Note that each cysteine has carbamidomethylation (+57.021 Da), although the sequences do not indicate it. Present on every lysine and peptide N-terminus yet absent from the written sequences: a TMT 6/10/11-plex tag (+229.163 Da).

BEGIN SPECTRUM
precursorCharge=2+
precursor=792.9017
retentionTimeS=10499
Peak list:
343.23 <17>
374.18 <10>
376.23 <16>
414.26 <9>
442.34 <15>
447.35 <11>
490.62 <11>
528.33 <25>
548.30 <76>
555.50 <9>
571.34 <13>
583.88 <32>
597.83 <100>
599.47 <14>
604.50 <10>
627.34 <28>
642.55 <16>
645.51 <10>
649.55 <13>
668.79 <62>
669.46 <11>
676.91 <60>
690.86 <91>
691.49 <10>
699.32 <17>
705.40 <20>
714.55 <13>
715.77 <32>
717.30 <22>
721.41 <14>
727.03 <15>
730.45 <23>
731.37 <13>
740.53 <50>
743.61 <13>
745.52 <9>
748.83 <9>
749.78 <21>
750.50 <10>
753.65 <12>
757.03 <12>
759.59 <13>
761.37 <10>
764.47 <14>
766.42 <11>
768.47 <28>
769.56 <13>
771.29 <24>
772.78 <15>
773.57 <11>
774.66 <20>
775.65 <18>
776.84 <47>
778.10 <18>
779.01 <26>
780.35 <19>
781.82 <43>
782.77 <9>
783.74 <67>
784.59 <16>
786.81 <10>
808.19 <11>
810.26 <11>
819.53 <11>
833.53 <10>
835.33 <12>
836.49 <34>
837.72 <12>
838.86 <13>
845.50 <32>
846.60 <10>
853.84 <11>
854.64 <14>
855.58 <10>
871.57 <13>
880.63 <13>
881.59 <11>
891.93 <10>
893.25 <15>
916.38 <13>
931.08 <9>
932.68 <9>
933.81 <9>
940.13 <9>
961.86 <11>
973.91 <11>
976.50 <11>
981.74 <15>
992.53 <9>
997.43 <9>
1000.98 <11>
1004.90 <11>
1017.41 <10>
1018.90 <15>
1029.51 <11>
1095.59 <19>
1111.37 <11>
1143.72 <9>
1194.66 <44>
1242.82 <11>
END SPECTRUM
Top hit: LVEQHGSDVWW (99%)
Formula: C71[13C]4H106N17[15N]O20
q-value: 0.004
Protein match: Isoleucine--tRNA ligase, mitochondrial (Iars2, A0A0G2K261)
Protein positions: 556-566
Assignments: 597.83 b9^2, 690.86 b10^2, 548.30 b8^2, 783.74 precursor-18^2, 1194.66 b9, 836.49 b5, 1095.59 b8, 699.32 b4, 343.23 b1, 442.34 b2, 571.34 b3, 414.26 a2

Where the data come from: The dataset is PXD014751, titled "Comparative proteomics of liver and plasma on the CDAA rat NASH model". Origin (species): Rattus norvegicus. Sample conditions: strain: Han Wistar (RjHan:WI); time: 12 weeks on diet; diet: CDAA and CSAA animals mixed in one TMT plex. The proteins underwent trypsin digestion. Instrument: Orbitrap Fusion Lumos (fragmentation by CID). Fragment masses are of low resolution, good to about 0.5 m/z.